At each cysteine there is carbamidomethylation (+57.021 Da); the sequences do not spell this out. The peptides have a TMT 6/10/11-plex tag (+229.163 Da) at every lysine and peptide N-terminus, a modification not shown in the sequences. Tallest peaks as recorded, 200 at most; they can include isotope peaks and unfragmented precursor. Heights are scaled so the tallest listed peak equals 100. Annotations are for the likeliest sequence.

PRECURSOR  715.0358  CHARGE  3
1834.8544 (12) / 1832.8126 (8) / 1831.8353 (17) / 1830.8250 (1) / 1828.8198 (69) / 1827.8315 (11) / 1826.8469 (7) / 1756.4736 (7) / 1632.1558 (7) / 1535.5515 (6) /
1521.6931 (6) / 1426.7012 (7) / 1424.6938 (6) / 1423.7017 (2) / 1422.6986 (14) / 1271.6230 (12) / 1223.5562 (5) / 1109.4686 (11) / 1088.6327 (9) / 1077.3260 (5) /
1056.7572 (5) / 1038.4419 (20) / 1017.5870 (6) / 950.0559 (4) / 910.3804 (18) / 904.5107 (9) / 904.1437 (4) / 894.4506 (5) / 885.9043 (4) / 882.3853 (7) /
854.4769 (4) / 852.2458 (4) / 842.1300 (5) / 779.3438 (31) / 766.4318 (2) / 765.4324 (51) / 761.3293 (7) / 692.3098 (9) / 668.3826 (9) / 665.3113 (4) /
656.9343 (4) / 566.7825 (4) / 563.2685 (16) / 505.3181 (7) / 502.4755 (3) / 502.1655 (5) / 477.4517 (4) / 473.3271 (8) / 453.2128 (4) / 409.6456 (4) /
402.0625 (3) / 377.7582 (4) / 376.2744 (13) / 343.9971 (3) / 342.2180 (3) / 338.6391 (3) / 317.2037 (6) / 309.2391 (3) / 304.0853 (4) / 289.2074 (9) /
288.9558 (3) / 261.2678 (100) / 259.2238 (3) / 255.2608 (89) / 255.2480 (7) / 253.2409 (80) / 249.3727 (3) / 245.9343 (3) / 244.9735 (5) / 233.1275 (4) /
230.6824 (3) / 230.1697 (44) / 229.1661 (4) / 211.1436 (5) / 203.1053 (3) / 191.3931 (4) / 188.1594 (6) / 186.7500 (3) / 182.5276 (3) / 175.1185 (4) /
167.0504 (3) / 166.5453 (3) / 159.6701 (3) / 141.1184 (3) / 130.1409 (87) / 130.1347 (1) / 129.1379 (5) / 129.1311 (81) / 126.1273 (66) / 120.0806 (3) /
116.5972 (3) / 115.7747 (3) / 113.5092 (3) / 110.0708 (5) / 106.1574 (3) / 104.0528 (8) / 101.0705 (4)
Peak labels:
ion	m/z
Imm-Q	101.0705
Imm-M	104.0528
reporter	126.1273
reporter	129.1311
reporter	129.1379
reporter	130.1347
reporter	130.1409
tag ion	230.1697
a1	289.2074
b1	317.2037
y1	376.2744
y2	505.3181
b3	563.2685
y3	668.3826
b4	692.3098
b5-H2O	761.3293
y4	765.4324
y4 M+1	766.4318
b5	779.3438
a6	882.3853
y5-NH3	904.5107
b6	910.3804
y6-NH3	1017.5870
b7	1038.4419
y7-NH3	1088.6327
b8	1109.4686
Peptide call: SMDESMQALRPYEK
Reliability: 99%
Competing matches: none found
Elemental formula: C86[13C]8H153N21[15N]2O29S2 | Monoisotopic mass: 2142.0855 Da | Error: +0.0 ppm | Intensity explained: 45% | Cleavages seen: 11 of 13 | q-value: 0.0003 | Precursor neutral mass: 2142.086 Da | Order not fixed by the main ion series: M2-D3, L9-R10

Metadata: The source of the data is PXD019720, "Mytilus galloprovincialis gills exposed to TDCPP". The sample originates from Mytilus galloprovincialis. Protease for the digest: trypsin. MS used: LTQ Orbitrap Elite.